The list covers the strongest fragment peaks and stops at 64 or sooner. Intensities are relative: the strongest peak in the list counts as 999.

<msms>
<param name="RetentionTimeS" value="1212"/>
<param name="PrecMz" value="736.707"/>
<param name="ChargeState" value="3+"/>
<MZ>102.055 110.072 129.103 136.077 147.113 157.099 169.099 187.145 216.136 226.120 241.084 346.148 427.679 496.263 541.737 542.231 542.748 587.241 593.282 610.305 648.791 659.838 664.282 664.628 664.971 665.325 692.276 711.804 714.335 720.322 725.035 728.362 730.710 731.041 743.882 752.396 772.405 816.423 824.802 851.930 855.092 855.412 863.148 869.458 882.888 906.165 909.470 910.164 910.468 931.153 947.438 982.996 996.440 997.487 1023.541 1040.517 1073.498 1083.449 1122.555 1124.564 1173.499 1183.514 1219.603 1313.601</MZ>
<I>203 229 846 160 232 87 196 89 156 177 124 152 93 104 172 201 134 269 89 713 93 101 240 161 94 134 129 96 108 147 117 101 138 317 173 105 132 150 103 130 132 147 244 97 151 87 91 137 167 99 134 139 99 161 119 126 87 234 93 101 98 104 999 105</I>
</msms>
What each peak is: 102.055 immonium E | 110.072 immonium H | 129.103 y1-H2O | 147.113 y1 | 216.136 a2 | 226.120 b2-H2O | 542.748 b10++ | 593.282 b11++ | 730.710 prec-H2O+++ | 731.041 prec-NH3+++ | 772.405 y14-NH3++ | 816.423 y15++ | 855.412 b16-NH3++ | 909.470 y17++ | 910.468 y8 | 947.438 b9 | 982.996 y18++ | 1023.541 y9 | 1040.517 y19++
Candidate: KDFGEAEGLHTLANKDFSTK
Probability correct: 90%
Also possible: none
Modified residues: none
Calculated mass: 2207.0859 Da
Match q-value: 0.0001
Protein: Substrate binding domain of ABC-type glycine betaine transport system (DEACI_1259, A0A8S0XB02)
Position in protein: 235-254
Order not fixed by the main ion series: G4-E5, A6-L9, A13-T19

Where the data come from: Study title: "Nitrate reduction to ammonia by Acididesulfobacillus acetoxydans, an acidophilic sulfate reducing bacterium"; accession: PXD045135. This one is from Acididesulfobacillus acetoxydans. Sample conditions: strain: DSM 29876; material: cells; medium: anoxic basal medium with glycerol and yeast extract; time: mid-exponential phase; treatment: sulfate as electron acceptor (20 mM sulfate). The digesting enzyme was trypsin. Acquired on Orbitrap Exploris 480 with HCD.